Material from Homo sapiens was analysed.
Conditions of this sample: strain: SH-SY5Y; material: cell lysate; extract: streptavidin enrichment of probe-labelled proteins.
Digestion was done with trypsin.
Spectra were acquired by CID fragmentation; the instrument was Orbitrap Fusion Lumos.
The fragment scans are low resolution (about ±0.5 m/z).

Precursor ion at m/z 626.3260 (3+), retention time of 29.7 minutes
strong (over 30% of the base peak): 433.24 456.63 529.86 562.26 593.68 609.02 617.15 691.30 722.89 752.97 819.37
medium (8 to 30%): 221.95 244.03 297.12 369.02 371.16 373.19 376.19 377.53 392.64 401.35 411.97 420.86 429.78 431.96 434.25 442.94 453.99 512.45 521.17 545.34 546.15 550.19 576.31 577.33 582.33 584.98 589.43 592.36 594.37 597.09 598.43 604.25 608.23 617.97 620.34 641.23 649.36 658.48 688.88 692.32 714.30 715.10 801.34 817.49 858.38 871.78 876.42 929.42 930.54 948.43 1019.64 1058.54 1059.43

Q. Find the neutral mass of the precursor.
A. 1875.956 Da, the result of (m/z minus 1.00728) times 3.

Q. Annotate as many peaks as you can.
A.
376.19 y1
433.24 y2
562.26 y3
691.30 y4
819.37 y5
948.43 y6
688.88 y8²⁺
752.97 y9²⁺
817.49 y10²⁺
244.03 b2
373.19 b3
858.38 b5
429.78 b5²⁺
929.42 b6
1058.54 b7
529.86 b7²⁺
593.68 b8²⁺
658.48 b9²⁺
722.89 b10²⁺
801.34 y5-H2O
649.36 b9-H2O²⁺
620.34 p-H2O³⁺
434.25 y2+i
692.32 y4+i
930.54 b6+i
1059.43 b7+i

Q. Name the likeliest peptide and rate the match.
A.
  NEEQK[TMT6plex]AEQEEGK[TMT6plex], 99%

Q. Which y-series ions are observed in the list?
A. y1, y2, y3, y4, y5, y6, y8, y9 and y10.